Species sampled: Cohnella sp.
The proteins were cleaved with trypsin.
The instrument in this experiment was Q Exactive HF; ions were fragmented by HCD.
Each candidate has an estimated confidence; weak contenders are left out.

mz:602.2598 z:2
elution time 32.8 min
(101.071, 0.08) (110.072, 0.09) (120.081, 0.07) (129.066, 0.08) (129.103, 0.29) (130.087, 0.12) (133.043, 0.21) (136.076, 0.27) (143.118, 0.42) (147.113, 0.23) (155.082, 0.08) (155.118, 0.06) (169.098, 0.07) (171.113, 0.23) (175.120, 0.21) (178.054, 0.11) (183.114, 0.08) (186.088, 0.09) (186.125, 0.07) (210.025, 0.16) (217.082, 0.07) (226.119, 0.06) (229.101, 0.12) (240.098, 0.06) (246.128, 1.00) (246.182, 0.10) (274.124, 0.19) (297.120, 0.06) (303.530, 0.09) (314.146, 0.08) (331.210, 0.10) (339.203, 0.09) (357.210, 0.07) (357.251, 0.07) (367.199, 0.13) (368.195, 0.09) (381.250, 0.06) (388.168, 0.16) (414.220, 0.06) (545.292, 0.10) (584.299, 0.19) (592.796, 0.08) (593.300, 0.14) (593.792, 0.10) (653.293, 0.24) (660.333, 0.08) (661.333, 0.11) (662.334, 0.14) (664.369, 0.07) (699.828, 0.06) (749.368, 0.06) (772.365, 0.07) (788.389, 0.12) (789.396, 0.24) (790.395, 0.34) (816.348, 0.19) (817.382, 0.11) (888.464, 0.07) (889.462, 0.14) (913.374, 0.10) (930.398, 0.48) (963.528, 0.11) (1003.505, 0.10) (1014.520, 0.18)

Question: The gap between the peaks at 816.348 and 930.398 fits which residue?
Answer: The residue matching the gap of 114.050 is asparagine (N), residue mass 114.043.

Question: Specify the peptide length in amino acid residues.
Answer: A total of 10 residues.

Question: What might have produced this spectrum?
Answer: C(cam)LNYGNDGYK
Confidence: high

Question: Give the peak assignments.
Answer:
y1-H2O 129.10
y1-NH3 130.09
a1 133.04
immonium Y 136.08
y1 147.11
a2 246.13
b2 274.12
y3 367.20
b3 388.17
y6 653.29
y7 816.35
y8-NH3 913.37
y8 930.40

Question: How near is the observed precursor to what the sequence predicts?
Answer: Against the calculated m/z of 602.2586, the error is +2.0 ppm.